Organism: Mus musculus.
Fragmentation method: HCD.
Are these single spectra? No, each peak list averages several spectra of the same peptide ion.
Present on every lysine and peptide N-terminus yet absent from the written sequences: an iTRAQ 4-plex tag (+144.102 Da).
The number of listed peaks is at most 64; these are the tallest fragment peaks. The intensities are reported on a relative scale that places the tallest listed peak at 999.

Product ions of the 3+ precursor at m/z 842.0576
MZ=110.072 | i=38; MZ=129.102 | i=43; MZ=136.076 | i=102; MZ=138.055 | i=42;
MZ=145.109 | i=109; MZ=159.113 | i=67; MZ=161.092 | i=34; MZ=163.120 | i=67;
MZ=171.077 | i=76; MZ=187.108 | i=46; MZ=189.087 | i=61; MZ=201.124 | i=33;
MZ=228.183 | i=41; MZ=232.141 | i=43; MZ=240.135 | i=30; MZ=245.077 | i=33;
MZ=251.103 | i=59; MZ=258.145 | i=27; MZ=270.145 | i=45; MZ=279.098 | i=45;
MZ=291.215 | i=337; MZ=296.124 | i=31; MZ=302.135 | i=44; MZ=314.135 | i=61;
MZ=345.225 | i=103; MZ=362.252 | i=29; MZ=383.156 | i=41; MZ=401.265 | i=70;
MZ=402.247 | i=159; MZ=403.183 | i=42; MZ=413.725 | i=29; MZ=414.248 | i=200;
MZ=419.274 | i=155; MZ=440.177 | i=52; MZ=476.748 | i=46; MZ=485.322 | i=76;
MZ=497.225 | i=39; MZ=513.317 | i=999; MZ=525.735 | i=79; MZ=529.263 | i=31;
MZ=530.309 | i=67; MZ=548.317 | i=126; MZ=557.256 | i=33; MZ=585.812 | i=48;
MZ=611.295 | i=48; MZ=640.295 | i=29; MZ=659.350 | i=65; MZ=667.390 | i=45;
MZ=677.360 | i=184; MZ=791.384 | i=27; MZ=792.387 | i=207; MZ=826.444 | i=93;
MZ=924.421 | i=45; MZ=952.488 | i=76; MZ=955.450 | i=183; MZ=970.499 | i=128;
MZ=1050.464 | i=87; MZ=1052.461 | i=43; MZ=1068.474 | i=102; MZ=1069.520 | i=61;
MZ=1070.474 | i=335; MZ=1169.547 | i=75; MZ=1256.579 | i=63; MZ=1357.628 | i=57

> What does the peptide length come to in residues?
It contains 20 residues.

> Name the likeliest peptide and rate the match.
SLS[+79.9663]VPTDSGVTSVDYDEEQK - 0.99

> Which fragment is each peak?
b(4)-H3PO4 513.317
y(1) 291.215
y(7) 1070.474
y(5) 792.387
b(3)-H3PO4 414.248
y(4) 677.360
y(6) 955.450
y(2)-NH3 402.247
y(2) 419.274
b(9)-H3PO4 970.499
y(3) 548.317
intact tag 145.109
b(2) 345.225
immonium Y 136.076
b(9) 1068.474
b(7)-H3PO4 826.444
b(9)-H2O 1050.464
internal TS-H2O 171.077
y(8) 1169.547
y(2)-H2O 401.265
y(3)-H2O 530.309
internal SV-CO 159.113
y(4)-H2O 659.350
y(9) 1256.579
internal PTD 314.135
internal TS 189.087
internal DY-CO 251.103
y(10) 1357.628
b(4) 611.295
internal SV 187.108
b(7) 924.421
internal DY 279.098
internal SVD 302.135
y(7)-H2O 1052.461
b(1) 232.141
internal TSVD 403.183
internal TS-CO 161.092
internal DE 245.077
internal VT 201.124
internal PTDSGV 557.256
internal PTD-H2O 296.124
internal GVT-H2O 240.135
b(6)-H2O 791.384
internal GVT 258.145